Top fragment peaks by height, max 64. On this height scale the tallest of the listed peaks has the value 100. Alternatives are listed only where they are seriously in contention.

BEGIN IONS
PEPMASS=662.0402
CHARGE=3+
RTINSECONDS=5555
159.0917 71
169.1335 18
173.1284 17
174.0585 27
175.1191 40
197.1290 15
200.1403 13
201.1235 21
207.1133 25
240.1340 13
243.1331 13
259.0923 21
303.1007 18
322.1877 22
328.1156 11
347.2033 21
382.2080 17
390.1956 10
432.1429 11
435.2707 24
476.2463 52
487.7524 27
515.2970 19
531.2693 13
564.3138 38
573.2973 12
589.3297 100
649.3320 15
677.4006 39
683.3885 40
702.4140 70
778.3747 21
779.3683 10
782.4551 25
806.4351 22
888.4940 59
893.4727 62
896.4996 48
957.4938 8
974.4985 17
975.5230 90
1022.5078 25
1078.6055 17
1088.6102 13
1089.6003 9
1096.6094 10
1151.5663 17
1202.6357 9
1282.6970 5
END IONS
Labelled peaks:
y1 +R 175.1191
y3 +TA 347.2033
y4 +E 476.2463
y5 +L 589.3297
y6 +L 702.4140
y7 +W 888.4940
y8 +S 975.5230
y9 +I 1088.6102
b4 515.2970
b6 +PA 683.3885
b7 +V 782.4551
b8 +N 896.4996
b10 +IS 1096.6094
b11 +W 1282.6970
b10-H2O 1078.6055
int(SL-CO) 173.1284
int(SL) 201.1235
int(LE) 243.1331
int(PAVN) 382.2080
imm W 159.0917
Suggested sequence: KWSLPAVNISWLLETAR (prob. 0.99)
Formula: C93H146N24O24; Precursor error: +2.3 ppm; From protein: DNA topoisomerase 2-binding protein 1 (Topbp1, Q6ZQF0); Protein positions: 713-729; Organism: Mus musculus; Neutral mass: 1983.099 Da

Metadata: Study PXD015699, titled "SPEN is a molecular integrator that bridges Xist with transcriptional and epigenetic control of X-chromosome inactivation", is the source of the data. Sample organism: Mus musculus. Conditions of this sample: material: nuclear extract; extract: GFP-trap immunoprecipitate. Digestion was done with trypsin. Instrument = Q Exactive HF-X; fragmentation = HCD.